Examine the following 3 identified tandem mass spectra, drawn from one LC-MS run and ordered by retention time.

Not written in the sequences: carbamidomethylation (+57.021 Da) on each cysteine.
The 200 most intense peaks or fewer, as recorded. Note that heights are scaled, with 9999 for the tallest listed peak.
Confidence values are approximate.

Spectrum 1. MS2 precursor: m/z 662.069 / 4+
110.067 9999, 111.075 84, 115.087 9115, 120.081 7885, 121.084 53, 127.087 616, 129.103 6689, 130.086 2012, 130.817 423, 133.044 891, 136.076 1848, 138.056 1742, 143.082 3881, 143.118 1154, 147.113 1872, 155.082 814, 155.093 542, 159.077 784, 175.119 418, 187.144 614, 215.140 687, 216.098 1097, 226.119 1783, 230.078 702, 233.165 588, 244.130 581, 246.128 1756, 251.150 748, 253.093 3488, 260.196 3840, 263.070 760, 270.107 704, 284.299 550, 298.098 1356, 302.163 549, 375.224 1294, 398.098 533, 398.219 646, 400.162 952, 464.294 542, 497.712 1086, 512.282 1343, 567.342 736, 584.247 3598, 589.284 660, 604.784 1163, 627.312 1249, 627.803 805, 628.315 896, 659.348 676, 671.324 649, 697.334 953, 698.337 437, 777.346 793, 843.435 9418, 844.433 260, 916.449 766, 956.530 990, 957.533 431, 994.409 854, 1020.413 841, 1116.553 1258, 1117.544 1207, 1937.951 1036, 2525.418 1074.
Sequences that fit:
  AAM(ox)DNADKDAIFLHCLPSFHDLK	90%
Assignments:
* 115.087 = a2
* 120.081 = imm(F)
* 121.084 = imm(F) M+1
* 129.103 = y1-H2O
* 130.086 = y1-NH3
* 133.044 = imm(C(cam))
* 143.082 = b2
* 147.113 = y1
* 226.119 = b3-CH4SO
* 230.078 = int. DN
* 244.130 = int. DK
* 251.150 = int. LH
* 253.093 = int. HD
* 260.196 = y2
* 263.070 = int. M(ox)D
* 298.098 = int. HC
* 375.224 = y3
* 398.219 = int. FLH
* 400.162 = int. FHD
* 512.282 = y4
* 584.247 = int. PSFHD
* 627.312 = y10 2+
* 659.348 = y5
* 697.334 = int. PSFHDL
* 698.337 = int. PSFHDL M+1
* 843.435 = y7
* 844.433 = y7 M+1
* 956.530 = y8
* 957.533 = y8 M+1
* 1116.553 = y9

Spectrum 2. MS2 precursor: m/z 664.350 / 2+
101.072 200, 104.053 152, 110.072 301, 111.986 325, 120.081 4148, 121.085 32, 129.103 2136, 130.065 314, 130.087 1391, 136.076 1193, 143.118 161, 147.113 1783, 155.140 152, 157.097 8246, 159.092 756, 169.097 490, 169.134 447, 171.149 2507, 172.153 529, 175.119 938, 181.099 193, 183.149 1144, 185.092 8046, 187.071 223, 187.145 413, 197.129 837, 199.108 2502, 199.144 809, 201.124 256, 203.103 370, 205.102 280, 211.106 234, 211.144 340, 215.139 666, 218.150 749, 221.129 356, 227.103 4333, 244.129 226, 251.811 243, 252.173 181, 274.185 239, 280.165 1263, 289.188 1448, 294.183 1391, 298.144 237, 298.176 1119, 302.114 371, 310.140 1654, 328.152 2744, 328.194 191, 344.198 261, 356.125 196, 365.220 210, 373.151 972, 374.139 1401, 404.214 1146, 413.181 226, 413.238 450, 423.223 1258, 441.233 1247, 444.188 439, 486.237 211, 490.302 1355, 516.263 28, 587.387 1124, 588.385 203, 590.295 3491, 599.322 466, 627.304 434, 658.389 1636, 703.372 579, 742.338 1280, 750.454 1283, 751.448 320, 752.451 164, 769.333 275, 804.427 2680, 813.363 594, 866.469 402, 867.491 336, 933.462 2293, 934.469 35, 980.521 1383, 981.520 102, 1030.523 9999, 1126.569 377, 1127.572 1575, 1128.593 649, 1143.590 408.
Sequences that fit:
  SPLPETIWDAAK	99%
Assignments:
* 129.103 = y1-H2O
* 130.087 = y1-NH3
* 147.113 = y1
* 157.097 = a2
* 159.092 = imm(W)
* 183.149 = int. PL-CO
* 185.092 = b2
* 187.071 = int. DA
* 187.145 = int. TI-CO
* 197.129 = int. TI-H2O
* 199.108 = int. PE-CO
* 201.124 = y2-NH3
* 211.144 = int. PL
* 215.139 = int. TI
* 218.150 = y2
* 227.103 = int. PE
* 280.165 = b3-H2O
* 289.188 = y3
* 298.176 = b3
* 302.114 = int. WD
* 310.140 = int. PET-H2O
* 328.152 = int. PET
* 373.151 = int. WDA
* 404.214 = y4
* 441.233 = int. LPET
* 444.188 = int. WDAA
* 486.237 = int. IWDA
* 590.295 = y5
* 703.372 = y6
* 742.338 = int. PETIWD
* 804.427 = y7
* 933.462 = y8
* 934.469 = y8 M+1
* 1030.523 = y9
* 1126.569 = y10-NH3
* 1143.590 = y10

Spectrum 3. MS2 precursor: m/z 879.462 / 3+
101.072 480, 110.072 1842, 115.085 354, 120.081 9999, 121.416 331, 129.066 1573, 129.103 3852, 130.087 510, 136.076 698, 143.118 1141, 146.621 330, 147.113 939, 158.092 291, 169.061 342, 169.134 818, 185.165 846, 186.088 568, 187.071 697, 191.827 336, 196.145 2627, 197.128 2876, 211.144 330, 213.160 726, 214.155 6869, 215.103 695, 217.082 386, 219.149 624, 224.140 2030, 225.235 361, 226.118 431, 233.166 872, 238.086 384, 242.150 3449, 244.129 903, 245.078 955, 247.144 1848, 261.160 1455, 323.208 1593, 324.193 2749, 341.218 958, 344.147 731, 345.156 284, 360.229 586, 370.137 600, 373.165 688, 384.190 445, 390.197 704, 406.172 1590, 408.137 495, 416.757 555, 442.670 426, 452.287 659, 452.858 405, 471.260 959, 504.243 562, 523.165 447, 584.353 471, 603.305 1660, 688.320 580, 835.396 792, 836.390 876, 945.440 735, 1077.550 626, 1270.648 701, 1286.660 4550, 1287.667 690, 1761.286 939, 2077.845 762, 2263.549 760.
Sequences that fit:
  QIVFLVDEYDKPLLQTMNVNEK	85%
Assignments:
* 101.072 = a1
* 120.081 = imm(F)
* 129.103 = y1-H2O
* 130.087 = y1-NH3
* 136.076 = imm(Y)
* 147.113 = y1
* 185.165 = int. IV-CO
* 211.144 = int. PL
* 213.160 = int. IV
* 214.155 = a2
* 215.103 = int. VD
* 217.082 = int. DE-CO
* 219.149 = int. VF-CO
* 224.140 = b2-H2O
* 233.166 = int. FL-CO
* 242.150 = b2
* 244.129 = int. DK
* 245.078 = int. DE
* 247.144 = int. VF
* 261.160 = int. FL
* 323.208 = b3-H2O
* 324.193 = b3-NH3
* 341.218 = b3
* 344.147 = int. VDE
* 345.156 = int. MNV
* 360.229 = int. IVF
* 390.197 = y3
* 408.137 = int. DEY
* 452.287 = int. PLLQ
* 471.260 = b4-NH3
* 504.243 = int. YDKP
* 523.165 = int. DEYD
* 603.305 = y5
* 835.396 = y7
* 945.440 = y8-H2O
* 1286.660 = y11
* 1287.667 = y11 M+1

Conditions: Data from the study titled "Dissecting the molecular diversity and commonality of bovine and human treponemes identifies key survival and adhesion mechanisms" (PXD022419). Conditions of this sample: organism: Treponema pedis; material: cell pellet. Protease: trypsin. Measurements were performed with Q Exactive as the instrument.